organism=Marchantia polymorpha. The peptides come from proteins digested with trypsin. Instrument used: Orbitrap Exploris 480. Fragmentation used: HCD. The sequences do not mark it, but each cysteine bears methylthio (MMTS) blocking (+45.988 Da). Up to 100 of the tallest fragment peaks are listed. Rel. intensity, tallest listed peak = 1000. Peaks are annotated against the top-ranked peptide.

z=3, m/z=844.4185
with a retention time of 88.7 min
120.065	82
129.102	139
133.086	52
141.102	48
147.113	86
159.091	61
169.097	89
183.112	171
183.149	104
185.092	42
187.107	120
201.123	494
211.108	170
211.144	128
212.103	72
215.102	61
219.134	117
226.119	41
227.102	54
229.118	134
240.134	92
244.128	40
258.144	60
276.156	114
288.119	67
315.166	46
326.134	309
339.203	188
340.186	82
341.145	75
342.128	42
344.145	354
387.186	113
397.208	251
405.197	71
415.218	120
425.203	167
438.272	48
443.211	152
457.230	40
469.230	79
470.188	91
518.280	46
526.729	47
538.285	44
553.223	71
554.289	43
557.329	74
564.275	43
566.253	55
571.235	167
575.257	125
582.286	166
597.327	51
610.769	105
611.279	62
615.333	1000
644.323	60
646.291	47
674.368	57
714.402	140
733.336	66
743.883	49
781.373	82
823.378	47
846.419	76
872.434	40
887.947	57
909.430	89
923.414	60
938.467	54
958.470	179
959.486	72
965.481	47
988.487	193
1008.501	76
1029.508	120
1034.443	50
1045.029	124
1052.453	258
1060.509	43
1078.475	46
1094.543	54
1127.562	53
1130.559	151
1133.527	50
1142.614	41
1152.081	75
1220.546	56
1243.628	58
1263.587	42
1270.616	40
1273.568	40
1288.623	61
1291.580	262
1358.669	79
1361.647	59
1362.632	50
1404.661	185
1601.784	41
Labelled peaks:
y1 147.113
y2 276.156
y3 405.197
y4 518.280
y5 615.333
y6 714.402
y8 958.470
y9 1029.508
y10 1130.559
y12 1358.669
y13(2+) 743.883
y14 1601.784
y18(2+) 988.487
y19(2+) 1045.029
y21(2+) 1152.081
b2 229.118
b3 344.145
b4 443.211
b12 1288.623
b17(2+) 909.430
y1-H2O 129.102
y2-H2O 258.144
y3-H2O 387.186
y5-H2O 597.327
b2-H2O 211.108
b3-H2O 326.134
b4-H2O 425.203
b5-H2O 538.285
b12-H2O 1270.616
a2 201.123
a4 415.218
PL-CO internal 183.149
VD-CO internal 187.107
PL internal 211.144
VD internal 215.102
DK internal 244.128
TAD internal 288.119
ADK internal 315.166
PLE internal 340.186
PLEE internal 469.230
Call: EVDVITTTADKDLTADEVPLEEK [fairly high, 90%]
Modifications: none | Elemental formula: C108H179N25O44 | Monoisotopic mass: 2530.2538 Da | Matched intensity: 54% | Cleavages seen: 17 of 22 | Organism: Marchantia polymorpha | Residues the ladder does not order: E1-V2, T6-A9, D16-E17